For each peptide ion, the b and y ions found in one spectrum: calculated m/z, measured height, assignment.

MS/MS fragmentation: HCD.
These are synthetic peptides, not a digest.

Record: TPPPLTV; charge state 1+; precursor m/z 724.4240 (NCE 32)
1) {199.108, 15} (b2+)
2) {219.134, 3} (y2+)
3) {296.160, 13} (b3+)
4) {429.271, 11} (y4+)
5) {506.297, 5} (b5+)
6) {526.324, 100} (y5+)
7) {607.345, 3} (b6+)
8) {623.376, 27} (y6+)

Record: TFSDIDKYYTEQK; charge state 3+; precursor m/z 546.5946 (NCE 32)
1) {147.113, 13} (y1+)
2) {249.123, 20} (b2+)
3) {275.171, 15} (y2+)
4) {404.214, 4} (y3+)
5) {480.245, 8} (y7++)
6) {505.262, 18} (y4+)
7) {537.759, 7} (y8++)
8) {594.301, 18} (y9++)
9) {651.814, 14} (y10++)
10) {668.325, 26} (y5+)
11) {695.330, 100} (y11++)
12) {768.864, 17} (y12++)
13) {831.388, 30} (y6+)
14) {959.483, 12} (y7+)
15) {970.452, 1} (b8+)
16) {1074.510, 18} (y8+)
17) {1187.594, 3} (y9+)

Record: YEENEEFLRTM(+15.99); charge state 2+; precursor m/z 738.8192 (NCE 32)
1) {166.053, 12} (y1+)
2) {267.101, 24} (y2+)
3) {293.113, 100} (b2+)
4) {342.181, 3} (y5++)
5) {422.156, 21} (b3+)
6) {423.202, 68} (y3+)
7) {536.199, 7} (b4+)
8) {536.286, 57} (y4+)
9) {665.241, 8} (b5+)
10) {683.354, 78} (y5+)
11) {812.397, 68} (y6+)
12) {941.440, 34} (y7+)
13) {1055.483, 39} (y8+)
14) {1184.525, 46} (y9+)
15) {1210.537, 7} (b9+)
16) {1311.585, 1} (b10+)
17) {1313.568, 9} (y10+)

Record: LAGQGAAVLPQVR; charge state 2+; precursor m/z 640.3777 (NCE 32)
1) {175.119, 12} (y1+)
2) {185.128, 28} (b2+)
3) {242.150, 8} (b3+)
4) {370.208, 13} (b4+)
5) {427.230, 4} (b5+)
6) {498.267, 7} (b6+)
7) {499.299, 77} (y4+)
8) {569.304, 3} (b7+)
9) {612.383, 62} (y5+)
10) {668.373, 4} (b8+)
11) {711.451, 54} (y6+)
12) {782.488, 73} (y7+)
13) {853.525, 29} (y8+)
14) {910.547, 100} (y9+)
15) {1038.605, 3} (y10+)
16) {1095.627, 19} (y11+)

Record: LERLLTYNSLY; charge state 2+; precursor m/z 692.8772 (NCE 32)
1) {182.081, 46} (y1+)
2) {243.134, 6} (b2+)
3) {295.165, 26} (y2+)
4) {399.235, 10} (b3+)
5) {502.282, 13} (b8++)
6) {512.319, 9} (b4+)
7) {545.798, 19} (b9++)
8) {625.403, 43} (b5+)
9) {726.451, 43} (b6+)
10) {889.514, 51} (b7+)
11) {1003.557, 59} (b8+)
12) {1090.589, 100} (b9+)
13) {1203.673, 23} (b10+)

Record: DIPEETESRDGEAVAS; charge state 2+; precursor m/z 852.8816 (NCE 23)
1) {177.087, 5} (y2+)
2) {229.118, 4} (b2+)
3) {276.155, 3} (y3+)
4) {347.193, 2} (y4+)
5) {584.256, 2} (b5+)
6) {679.789, 12} (b12++)
7) {685.304, 1} (b6+)
8) {715.307, 39} (b13++)
9) {738.826, 100} (y14++)
10) {764.842, 22} (b14++)
11) {800.360, 11} (b15++)
12) {804.385, 2} (y8+)
13) {891.417, 4} (y9+)
14) {1020.459, 2} (y10+)
15) {1057.480, 2} (b9+)
16) {1121.507, 4} (y11+)
17) {1172.507, 1} (b10+)
18) {1250.550, 2} (y12+)
19) {1358.571, 4} (b12+)
20) {1429.608, 8} (b13+)
21) {1476.645, 4} (y14+)
22) {1528.676, 3} (b14+)

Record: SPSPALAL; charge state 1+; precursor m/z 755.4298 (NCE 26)
1) {185.092, 8} (b2+)
2) {272.124, 6} (b3+)
3) {316.223, 5} (y3+)
4) {369.177, 2} (b4+)
5) {440.214, 26} (b5+)
6) {484.313, 100} (y5+)
7) {553.298, 84} (b6+)
8) {571.345, 18} (y6+)
9) {624.335, 79} (b7+)
10) {668.398, 4} (y7+)

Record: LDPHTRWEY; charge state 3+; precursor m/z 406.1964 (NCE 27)
1) {182.081, 13} (y1+)
2) {229.118, 10} (b2+)
3) {446.209, 53} (y6++)
4) {494.735, 100} (y7++)
5) {518.254, 2} (b8++)
6) {552.249, 18} (y8++)
7) {653.304, 3} (y4+)
8) {754.352, 27} (y5+)
9) {891.411, 11} (y6+)

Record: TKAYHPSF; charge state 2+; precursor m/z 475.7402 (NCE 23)
1) {166.086, 2} (y1+)
2) {230.150, 29} (b2+)
3) {253.118, 6} (y2+)
4) {301.187, 5} (b3+)
5) {350.171, 54} (y3+)
6) {393.201, 29} (b7++)
7) {425.216, 15} (y7++)
8) {464.250, 5} (b4+)
9) {487.230, 9} (y4+)
10) {601.309, 55} (b5+)
11) {650.293, 10} (y5+)
12) {698.362, 2} (b6+)
13) {721.330, 100} (y6+)
14) {785.394, 3} (b7+)
15) {849.425, 2} (y7+)

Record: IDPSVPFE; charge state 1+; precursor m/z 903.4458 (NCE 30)
1) {148.060, 9} (y1+)
2) {229.118, 9} (b2+)
3) {295.129, 23} (y2+)
4) {392.182, 100} (y3+)
5) {413.203, 6} (b4+)
6) {491.250, 10} (y4+)
7) {512.271, 11} (b5+)
8) {675.335, 6} (y6+)

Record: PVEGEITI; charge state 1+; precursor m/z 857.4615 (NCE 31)
1) {197.128, 32} (b2+)
2) {233.150, 8} (y2+)
3) {326.171, 39} (b3+)
4) {383.193, 22} (b4+)
5) {512.235, 100} (b5+)
6) {625.319, 38} (b6+)
7) {726.367, 10} (b7+)

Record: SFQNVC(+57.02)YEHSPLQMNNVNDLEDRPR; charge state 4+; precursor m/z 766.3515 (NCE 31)
1) {175.119, 11} (y1+)
2) {214.640, 47} (y3++)
3) {235.108, 36} (b2+)
4) {272.154, 5} (y4++)
5) {272.172, 14} (y2+)
6) {336.675, 2} (y5++)
7) {363.166, 8} (b3+)
8) {393.217, 33} (y6++)
9) {428.273, 30} (y3+)
10) {477.209, 9} (b4+)
11) {507.752, 7} (y8++)
12) {543.300, 7} (y4+)
13) {557.286, 4} (y9++)
14) {576.278, 8} (b5+)
15) {604.300, 7} (y15+++)
16) {614.307, 8} (y10++)
17) {633.311, 5} (y16+++)
18) {671.329, 29} (y11++)
19) {672.342, 5} (y5+)
20) {678.997, 10} (y17+++)
21) {722.012, 3} (y18+++)
22) {736.849, 39} (y12++)
23) {785.426, 17} (y6+)
24) {800.878, 21} (y13++)
25) {829.710, 54} (y20+++)
26) {857.420, 17} (y14++)
27) {862.732, 21} (y21+++)
28) {900.453, 3} (y7+)
29) {900.747, 38} (y22+++)
30) {905.947, 100} (y15++)
31) {943.433, 10} (y23+++)
32) {949.463, 71} (y16++)
33) {1014.496, 7} (y8+)
34) {1017.992, 47} (y17++)
35) {1082.514, 22} (y18++)
36) {1164.045, 19} (y19++)
37) {1244.061, 17} (y20++)
38) {1293.595, 3} (y21++)

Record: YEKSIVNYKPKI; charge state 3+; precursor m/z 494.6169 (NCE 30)
1) {132.102, 41} (y1+)
2) {260.197, 14} (y2+)
3) {293.113, 37} (b2+)
4) {324.708, 12} (y5++)
5) {357.250, 83} (y3+)
6) {360.700, 5} (b6++)
7) {381.729, 11} (y6++)
8) {421.208, 7} (b3+)
9) {431.263, 15} (y7++)
10) {485.345, 20} (y4+)
11) {508.240, 16} (b4+)
12) {531.321, 17} (y9++)
13) {595.369, 100} (y10++)
14) {621.324, 36} (b5+)
15) {648.408, 30} (y5+)
16) {659.890, 27} (y11++)
17) {675.874, 20} (b11++)
18) {720.393, 14} (b6+)
19) {762.451, 56} (y6+)
20) {861.519, 18} (y7+)
21) {997.499, 4} (b8+)
22) {1061.635, 9} (y9+)

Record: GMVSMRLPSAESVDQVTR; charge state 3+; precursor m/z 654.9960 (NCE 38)
1) {175.119, 35} (y1+)
2) {189.069, 38} (b2+)
3) {276.167, 17} (y2+)
4) {288.138, 3} (b3+)
5) {375.170, 17} (b4+)
6) {375.235, 18} (y3+)
7) {467.235, 3} (y8++)
8) {503.294, 70} (y4+)
9) {618.321, 66} (y5+)
10) {662.311, 16} (b6+)
11) {717.389, 22} (y6+)
12) {729.389, 5} (y13++)
13) {775.395, 15} (b7+)
14) {794.909, 16} (y14++)
15) {804.421, 46} (y7+)
16) {838.425, 100} (y15++)
17) {844.411, 4} (b16++)
18) {872.448, 19} (b8+)
19) {887.959, 56} (y16++)
20) {933.464, 24} (y8+)
21) {959.480, 10} (b9+)
22) {1004.501, 12} (y9+)
23) {1030.517, 11} (b10+)
24) {1091.533, 13} (y10+)
25) {1159.560, 5} (b11+)
26) {1188.585, 29} (y11+)
27) {1301.670, 10} (y12+)